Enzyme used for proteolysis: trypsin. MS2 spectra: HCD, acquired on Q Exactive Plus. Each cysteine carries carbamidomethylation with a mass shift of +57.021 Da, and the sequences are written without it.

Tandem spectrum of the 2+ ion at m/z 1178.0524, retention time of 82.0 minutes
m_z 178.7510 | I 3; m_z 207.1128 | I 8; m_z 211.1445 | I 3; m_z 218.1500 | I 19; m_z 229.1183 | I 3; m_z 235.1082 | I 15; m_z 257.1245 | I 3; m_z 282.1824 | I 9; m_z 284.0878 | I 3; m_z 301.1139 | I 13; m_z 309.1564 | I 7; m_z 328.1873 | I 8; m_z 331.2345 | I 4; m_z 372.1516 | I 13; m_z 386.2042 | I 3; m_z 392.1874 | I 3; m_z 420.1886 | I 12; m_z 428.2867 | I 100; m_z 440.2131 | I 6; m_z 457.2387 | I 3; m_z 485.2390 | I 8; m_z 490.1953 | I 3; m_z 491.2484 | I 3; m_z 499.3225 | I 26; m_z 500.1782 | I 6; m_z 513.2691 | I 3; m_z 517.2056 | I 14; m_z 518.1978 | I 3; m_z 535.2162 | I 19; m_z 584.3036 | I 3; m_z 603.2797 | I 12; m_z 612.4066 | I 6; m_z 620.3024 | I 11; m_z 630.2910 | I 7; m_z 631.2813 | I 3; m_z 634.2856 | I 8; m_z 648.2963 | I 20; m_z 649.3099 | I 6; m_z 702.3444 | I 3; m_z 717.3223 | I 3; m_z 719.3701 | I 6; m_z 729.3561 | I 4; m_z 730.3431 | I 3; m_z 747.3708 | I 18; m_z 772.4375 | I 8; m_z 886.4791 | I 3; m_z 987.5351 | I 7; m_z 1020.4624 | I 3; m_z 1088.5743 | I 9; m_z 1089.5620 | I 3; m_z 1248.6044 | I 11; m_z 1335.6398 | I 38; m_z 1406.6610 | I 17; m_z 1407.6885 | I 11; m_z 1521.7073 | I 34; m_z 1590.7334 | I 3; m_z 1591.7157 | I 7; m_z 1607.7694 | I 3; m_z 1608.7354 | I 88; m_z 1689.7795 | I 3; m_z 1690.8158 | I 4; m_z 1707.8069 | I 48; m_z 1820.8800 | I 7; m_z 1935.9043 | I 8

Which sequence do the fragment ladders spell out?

The precursor ion (m/z 1178.0524, charge 2+) has a neutral mass of 2354.090 Da.

We read the y series from the C-terminus, starting from water plus a proton (19.018):
y2 218.1500: +199.1322 = a gap that fits A + K (order open)
y3 331.2345: +113.0845 = L/I
y4 428.2867: +97.0522 = P
y5 499.3225: +71.0358 = A
y6 612.4066: +113.0841 = L/I
y7 772.4375: +160.0309 = C(+57.02)
y8 886.4791: +114.0416 = N
y9 987.5351: +101.0560 = T
y10 1088.5743: +101.0392 = T
y11 1248.6044: +160.0301 = C(+57.02)
y12 1335.6398: +87.0354 = S
y13 1406.6610: +71.0212 = A
y14 1521.7073: +115.0463 = maybe D
y15 1608.7354: +87.0281 = S
y16 1707.8069: +99.0715 = V
y17 1820.8800: +113.0731 = L/I
y18 1935.9043: +115.0243 = D
MH+ - last y ion: 419.19 = an unresolved gap

From a start of one proton (1.007), the b ions read from the N-terminal end:
b2 235.1082: +234.1009 = a gap that fits A + Y, or F + S, or H + P (order open)
b4 420.1886: +185.0804 = a gap that fits A + N, or G + Q (order open)
b5 535.2162: +115.0276 = D
b6 648.2963: +113.0801 = L/I
b7 747.3708: +99.0745 = V
b ion 1020.4624: +273.0916 = a gap that fits S + W (order open)

What the steps support is [234.1009 Da][185.0804 Da]DLVS[115.0463 Da]ASCTTNCLAPL[199.1322 Da]; they leave the rest open. L stands for leucine or isoleucine, which have the same mass.

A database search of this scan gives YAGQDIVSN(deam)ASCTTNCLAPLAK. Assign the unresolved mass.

YA weighs 234.100, for the gap of 234.1009.
GQ weighs 185.080, for the gap of 185.0804.
N(deam) weighs 115.027, for the gap of 115.0463.
AK weighs 199.132, for the gap of 199.1322.
The whole peptide comes to 2354.088 Da, against 2354.090 measured.

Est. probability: 98%
Ions assigned: 207.11 a2; 211.14 int PL; 218.15 y2; 229.12 int DI; 235.11 b2; 257.12 int AGQ; 282.18 int LAP; 301.11 int GQD; 328.19 int DIV; 331.23 y3; 372.15 int AGQD; 420.19 b4; 428.29 y4; 499.32 y5; 517.21 b5-H2O; 535.22 b5; 612.41 y6; 620.30 a6; 630.29 b6-H2O; 631.28 b6-NH3; 648.30 b6; 719.37 a7; 729.36 b7-H2O; 730.34 b7-NH3; 747.37 b7; 772.44 y7; 886.48 y8; 987.54 y9; 1020.46 b10; 1088.57 y10; 1248.60 y11; 1335.64 y12; 1406.66 y13; 1521.71 y14; 1590.73 y15-H2O; 1591.72 y15-NH3; 1608.74 y15; 1689.78 y16-H2O; 1707.81 y16; 1820.88 y17; 1935.90 y18